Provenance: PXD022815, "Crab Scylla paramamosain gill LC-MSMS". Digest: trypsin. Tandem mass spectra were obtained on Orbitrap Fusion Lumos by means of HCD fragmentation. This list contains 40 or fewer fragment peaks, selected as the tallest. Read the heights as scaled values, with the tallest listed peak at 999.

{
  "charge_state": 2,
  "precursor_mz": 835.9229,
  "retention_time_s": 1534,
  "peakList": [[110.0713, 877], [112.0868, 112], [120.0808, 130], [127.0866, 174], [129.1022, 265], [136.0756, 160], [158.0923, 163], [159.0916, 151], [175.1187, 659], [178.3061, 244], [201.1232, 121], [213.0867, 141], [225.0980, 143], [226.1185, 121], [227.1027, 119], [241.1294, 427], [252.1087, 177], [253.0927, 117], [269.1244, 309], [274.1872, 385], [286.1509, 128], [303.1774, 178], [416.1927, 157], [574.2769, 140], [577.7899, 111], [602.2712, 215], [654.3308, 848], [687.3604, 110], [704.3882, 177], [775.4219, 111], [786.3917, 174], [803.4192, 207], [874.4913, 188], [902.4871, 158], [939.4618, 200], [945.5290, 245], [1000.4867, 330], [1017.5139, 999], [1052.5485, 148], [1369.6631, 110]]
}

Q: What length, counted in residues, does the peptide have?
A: Length: 13 residues.

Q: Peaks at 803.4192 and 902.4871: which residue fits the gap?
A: Gap 99.0679: valine (V), residue mass 99.0684.

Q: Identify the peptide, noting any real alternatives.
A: REFWIAVDHNEVR
Est. probability: 0.99

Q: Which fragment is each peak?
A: 110.0713: imm H, 112.0868: imm R-NH3, 120.0808: imm F, 158.0923: y(1)-NH3+, 159.0916: imm W, 175.1187: y(1)+, 225.0980: DH-CO internal, 252.1087: HN internal, 253.0927: DH internal, 269.1244: b(2)-NH3+, 274.1872: y(2)+, 286.1509: b(2)+, 416.1927: b(3)-NH3+, 577.7899: b(9)++, 602.2712: b(4)-NH3+, 654.3308: y(5)+, 775.4219: a(6)+, 786.3917: b(6)-NH3+, 803.4192: b(6)+, 874.4913: a(7)+, 902.4871: b(7)+, 939.4618: y(8)+, 1000.4867: b(8)-NH3+, 1017.5139: b(8)+, 1052.5485: y(9)+